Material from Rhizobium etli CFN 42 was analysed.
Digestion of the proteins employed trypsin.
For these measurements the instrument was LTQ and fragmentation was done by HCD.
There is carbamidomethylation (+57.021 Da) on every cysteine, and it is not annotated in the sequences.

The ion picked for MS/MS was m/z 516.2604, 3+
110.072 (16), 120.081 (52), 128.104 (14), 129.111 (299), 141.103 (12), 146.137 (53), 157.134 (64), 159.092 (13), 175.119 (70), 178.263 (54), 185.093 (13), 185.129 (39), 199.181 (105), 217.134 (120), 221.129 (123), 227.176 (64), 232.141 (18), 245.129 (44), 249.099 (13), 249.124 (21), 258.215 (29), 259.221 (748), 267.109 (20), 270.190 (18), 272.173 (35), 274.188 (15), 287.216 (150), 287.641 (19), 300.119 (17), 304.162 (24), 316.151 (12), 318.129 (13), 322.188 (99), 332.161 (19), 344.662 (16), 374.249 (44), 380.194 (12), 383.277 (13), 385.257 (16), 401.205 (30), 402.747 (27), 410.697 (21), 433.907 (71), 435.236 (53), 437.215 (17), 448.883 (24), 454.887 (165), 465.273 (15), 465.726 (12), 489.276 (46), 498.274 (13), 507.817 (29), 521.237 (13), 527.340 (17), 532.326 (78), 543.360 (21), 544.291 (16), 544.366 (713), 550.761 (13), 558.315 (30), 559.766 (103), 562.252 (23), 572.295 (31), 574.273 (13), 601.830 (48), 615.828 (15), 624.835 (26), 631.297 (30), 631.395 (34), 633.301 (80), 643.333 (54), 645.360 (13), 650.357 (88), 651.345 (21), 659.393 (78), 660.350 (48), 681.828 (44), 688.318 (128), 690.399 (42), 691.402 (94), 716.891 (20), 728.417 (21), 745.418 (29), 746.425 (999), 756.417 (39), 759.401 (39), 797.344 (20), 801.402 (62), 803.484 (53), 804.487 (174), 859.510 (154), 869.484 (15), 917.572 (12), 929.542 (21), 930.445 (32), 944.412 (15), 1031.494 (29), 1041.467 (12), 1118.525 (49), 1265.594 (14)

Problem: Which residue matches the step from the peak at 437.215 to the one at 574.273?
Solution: The gap equals 137.058 and corresponds to histidine (H), which has a residue mass of 137.059.

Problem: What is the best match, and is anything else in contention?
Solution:
- LAPFSTELGGHDFR - 99%

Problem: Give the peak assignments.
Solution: 175.12 [y(1)+], 322.19 [y(2)+], 437.22 [y(3)+], 574.27 [y(4)+], 287.64 [y(4)++], 631.30 [y(5)+], 316.15 [y(5)++], 688.32 [y(6)+], 344.66 [y(6)++], 801.40 [y(7)+], 401.21 [y(7)++], 930.45 [y(8)+], 465.73 [y(8)++], 1031.49 [y(9)+], 1118.53 [y(10)+], 559.77 [y(10)++], 1265.59 [y(11)+], 633.30 [y(11)++], 681.83 [y(12)++], 454.89 [y(12)+++], 185.13 [b(2)+], 550.76 [y(10)-H2O++], 498.27 [b(5)-H2O+], 157.13 [a(2)+], 110.07 [immonium H], 120.08 [immonium F]